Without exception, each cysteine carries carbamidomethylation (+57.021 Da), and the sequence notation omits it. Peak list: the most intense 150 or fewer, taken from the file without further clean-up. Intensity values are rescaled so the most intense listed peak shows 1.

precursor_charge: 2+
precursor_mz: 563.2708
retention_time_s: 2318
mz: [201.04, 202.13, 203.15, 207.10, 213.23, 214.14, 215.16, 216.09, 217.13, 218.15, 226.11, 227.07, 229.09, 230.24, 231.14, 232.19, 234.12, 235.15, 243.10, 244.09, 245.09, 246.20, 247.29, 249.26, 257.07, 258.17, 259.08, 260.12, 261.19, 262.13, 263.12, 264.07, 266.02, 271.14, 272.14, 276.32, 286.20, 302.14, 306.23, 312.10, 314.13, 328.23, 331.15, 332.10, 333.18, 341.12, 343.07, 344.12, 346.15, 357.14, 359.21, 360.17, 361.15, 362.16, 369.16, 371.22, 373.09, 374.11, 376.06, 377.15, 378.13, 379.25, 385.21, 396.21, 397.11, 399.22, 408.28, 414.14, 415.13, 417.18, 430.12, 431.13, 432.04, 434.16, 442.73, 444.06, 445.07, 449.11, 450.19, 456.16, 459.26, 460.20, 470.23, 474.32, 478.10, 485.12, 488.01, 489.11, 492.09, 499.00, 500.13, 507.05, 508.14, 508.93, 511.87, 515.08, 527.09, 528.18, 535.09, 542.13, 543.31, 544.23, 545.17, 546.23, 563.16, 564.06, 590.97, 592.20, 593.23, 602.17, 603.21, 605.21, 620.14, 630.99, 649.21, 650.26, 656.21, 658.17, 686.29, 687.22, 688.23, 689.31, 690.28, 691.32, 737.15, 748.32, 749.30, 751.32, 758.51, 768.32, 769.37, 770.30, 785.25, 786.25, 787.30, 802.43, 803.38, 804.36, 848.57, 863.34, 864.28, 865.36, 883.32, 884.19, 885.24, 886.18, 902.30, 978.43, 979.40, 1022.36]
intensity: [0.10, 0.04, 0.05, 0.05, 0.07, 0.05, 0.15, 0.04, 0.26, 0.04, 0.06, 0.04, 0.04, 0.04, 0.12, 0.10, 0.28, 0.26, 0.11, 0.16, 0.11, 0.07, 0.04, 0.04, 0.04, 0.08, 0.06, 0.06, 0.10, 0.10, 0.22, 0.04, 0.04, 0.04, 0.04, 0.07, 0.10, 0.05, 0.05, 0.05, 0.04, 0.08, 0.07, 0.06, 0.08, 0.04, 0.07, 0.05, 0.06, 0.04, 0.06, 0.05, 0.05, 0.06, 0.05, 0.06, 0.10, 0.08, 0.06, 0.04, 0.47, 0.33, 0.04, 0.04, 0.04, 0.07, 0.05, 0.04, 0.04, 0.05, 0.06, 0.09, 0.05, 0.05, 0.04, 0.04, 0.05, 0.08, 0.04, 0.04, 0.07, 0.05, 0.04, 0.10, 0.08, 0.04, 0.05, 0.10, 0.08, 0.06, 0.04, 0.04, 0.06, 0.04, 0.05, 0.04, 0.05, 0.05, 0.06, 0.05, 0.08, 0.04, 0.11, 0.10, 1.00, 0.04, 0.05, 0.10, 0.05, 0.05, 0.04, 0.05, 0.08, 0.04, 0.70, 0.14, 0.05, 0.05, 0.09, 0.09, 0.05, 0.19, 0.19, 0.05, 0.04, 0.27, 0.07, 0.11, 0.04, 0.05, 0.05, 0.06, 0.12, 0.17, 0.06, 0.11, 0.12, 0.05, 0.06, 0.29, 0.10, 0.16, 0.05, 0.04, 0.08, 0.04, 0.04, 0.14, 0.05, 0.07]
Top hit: FDDVGNVFGR 0.99
Monoisotopic mass: 1124.5251 Da
Mass error: +1.8 ppm
Share of listed intensity explained: 21%
Bonds covered: 6 of 9
Stretches of unproven order: V7-R10
Ion assignments: [(478.10, "y4"), (592.20, "y5"), (649.21, "y6"), (748.32, "y7"), (863.34, "y8"), (978.43, "y9"), (263.12, "b2"), (378.13, "b3"), (459.26, "b4-18"), (449.11, "a4"), (650.26, "y6+i"), (749.30, "y7+i"), (864.28, "y8+i"), (979.40, "y9+i")]

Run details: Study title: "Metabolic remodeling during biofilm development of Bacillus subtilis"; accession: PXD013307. Organism: Bacillus subtilis subsp. subtilis NCIB 3610 = ATCC 6051 = DSM 10. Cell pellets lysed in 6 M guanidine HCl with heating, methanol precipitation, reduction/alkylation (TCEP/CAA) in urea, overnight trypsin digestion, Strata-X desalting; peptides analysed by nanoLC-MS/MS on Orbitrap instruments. Peptides were produced with trypsin as the protease. Acquired with HCD fragmentation. Fragment m/z values are accurate only to about 0.5.